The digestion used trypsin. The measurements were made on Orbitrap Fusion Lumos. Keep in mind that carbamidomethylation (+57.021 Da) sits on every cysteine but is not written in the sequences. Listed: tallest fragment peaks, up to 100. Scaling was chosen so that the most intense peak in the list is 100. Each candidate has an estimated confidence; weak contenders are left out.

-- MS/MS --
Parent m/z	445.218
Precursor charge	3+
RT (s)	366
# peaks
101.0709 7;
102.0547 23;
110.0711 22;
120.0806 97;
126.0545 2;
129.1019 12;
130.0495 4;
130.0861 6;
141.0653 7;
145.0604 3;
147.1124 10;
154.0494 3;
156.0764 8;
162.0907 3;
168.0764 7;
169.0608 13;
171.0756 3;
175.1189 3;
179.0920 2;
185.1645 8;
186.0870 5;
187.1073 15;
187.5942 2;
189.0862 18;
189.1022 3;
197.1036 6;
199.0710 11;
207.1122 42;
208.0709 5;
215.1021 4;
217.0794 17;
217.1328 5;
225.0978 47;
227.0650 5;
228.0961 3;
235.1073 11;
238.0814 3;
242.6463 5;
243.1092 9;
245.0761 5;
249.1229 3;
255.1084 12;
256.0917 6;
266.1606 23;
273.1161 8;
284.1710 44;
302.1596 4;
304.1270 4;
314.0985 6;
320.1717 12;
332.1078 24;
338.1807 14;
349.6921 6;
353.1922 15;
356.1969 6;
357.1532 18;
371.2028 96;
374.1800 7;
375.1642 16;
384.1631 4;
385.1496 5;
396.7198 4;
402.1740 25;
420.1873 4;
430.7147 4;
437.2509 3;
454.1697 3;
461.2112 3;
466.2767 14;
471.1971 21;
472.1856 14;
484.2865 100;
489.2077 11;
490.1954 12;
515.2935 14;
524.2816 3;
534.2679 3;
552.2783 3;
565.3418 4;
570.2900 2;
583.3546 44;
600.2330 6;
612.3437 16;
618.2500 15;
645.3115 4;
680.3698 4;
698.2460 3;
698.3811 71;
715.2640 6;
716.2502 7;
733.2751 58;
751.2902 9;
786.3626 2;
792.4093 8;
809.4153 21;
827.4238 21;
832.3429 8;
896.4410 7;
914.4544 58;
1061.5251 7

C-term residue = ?
Lysine, symbol K.

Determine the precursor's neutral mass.
Take the m/z, subtract 1.00728, multiply what remains by 3, and you get 1332.632 Da.

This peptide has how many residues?
A total of 12 residues.

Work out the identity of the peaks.
147.1124 [y1], 284.1710 [y2], 371.2028 [y3], 484.2865 [y4], 242.6463 [y4^2], 583.3546 [y5], 698.3811 [y6], 349.6921 [y6^2], 827.4238 [y7], 914.4544 [y8], 1061.5251 [y9], 186.0870 [b2], 273.1161 [b3], 420.1873 [b4], 751.2902 [b7], 129.1019 [y1-H2O], 130.0861 [y1-NH3], 266.1606 [y2-H2O], 353.1922 [y3-H2O], 466.2767 [y4-H2O], 565.3418 [y5-H2O], 680.3698 [y6-H2O], 809.4153 [y7-H2O], 896.4410 [y8-H2O], 168.0764 [b2-H2O], 169.0608 [b2-NH3], 255.1084 [b3-H2O], 256.0917 [b3-NH3], 402.1740 [b4-H2O], 489.2077 [b5-H2O], 490.1954 [b5-NH3], 618.2500 [b6-H2O], 733.2751 [b7-H2O], 832.3429 [b8-H2O], 101.0709 [a1], 145.0604 [GS internal], 187.1073 [DV-CO internal], 189.0862 [SE-CO internal], 197.1036 [SH-CO internal], 199.0710 [SE-H2O internal], 207.1122 [SF-CO internal], 215.1021 [DV internal], 217.0794 [SE internal], 225.0978 [SH internal], 227.0650 [ED-H2O internal], 235.1073 [SF internal], 245.0761 [ED internal], 314.0985 [SED-H2O internal], 320.1717 [ISH-H2O internal], 332.1078 [SED internal], 338.1807 [ISH internal], 437.2509 [VISH internal], 102.0547 [Imm-E], 110.0711 [Imm-H], 120.0806 [Imm-F]

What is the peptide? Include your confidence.
QGSFSEDVISHK
Reliability: firm

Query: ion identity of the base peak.
The signal at m/z 484.2865 corresponds to y4, namely the last 4 residues (ISHK), charge 1+.

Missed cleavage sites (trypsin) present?
The peptide contains none.

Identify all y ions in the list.
y1, y2, y3, y4, y5, y6, y7, y8 and y9.

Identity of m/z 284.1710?
The peak at m/z 284.1710 belongs to y2, i.e. the last 2 residues (HK), charge 1+.